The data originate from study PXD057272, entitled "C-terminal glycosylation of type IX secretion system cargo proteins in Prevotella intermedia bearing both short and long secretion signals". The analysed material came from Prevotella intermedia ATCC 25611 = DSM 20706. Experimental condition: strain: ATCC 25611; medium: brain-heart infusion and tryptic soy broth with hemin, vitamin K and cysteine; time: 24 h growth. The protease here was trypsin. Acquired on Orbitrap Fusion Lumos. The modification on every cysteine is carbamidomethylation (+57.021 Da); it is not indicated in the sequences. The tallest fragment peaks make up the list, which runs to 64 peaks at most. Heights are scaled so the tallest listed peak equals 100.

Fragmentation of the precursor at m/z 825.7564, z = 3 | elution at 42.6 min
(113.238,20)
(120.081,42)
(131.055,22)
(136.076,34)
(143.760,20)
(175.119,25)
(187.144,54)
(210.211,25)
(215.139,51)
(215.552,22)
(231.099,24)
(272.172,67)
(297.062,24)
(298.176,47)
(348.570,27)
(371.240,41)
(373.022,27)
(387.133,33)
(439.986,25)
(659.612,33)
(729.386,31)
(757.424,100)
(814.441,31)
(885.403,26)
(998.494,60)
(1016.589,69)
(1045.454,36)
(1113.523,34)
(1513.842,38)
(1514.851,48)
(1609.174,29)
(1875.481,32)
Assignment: LTTEQM[+15.9949]QNPSEAIFEQIKVPR
Reliability: very likely
Formula: C107H175N29O36S | Monoisotopic mass: 2474.2475 Da | Precursor mass error: -0.1 ppm | Bonds covered: 7 of 20 | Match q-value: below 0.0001
Fragment assignments:
(113.238,20) ?
(120.081,42) immonium F
(131.055,22) ?
(136.076,34) ?
(143.760,20) ?
(175.119,25) y1
(187.144,54) a2
(210.211,25) ?
(215.139,51) b2
(215.552,22) ?
(231.099,24) internal TE
(272.172,67) y2
(297.062,24) ?
(298.176,47) b3-H2O
(348.570,27) ?
(371.240,41) y3
(373.022,27) ?
(387.133,33) ?
(439.986,25) ?
(659.612,33) ?
(729.386,31) ?
(757.424,100) y13^2+
(814.441,31) y14^2+
(885.403,26) ?
(998.494,60) ?
(1016.589,69) y8
(1045.454,36) ?
(1113.523,34) ?
(1513.842,38) y13
(1514.851,48) y13 isotope
(1609.174,29) ?
(1875.481,32) ?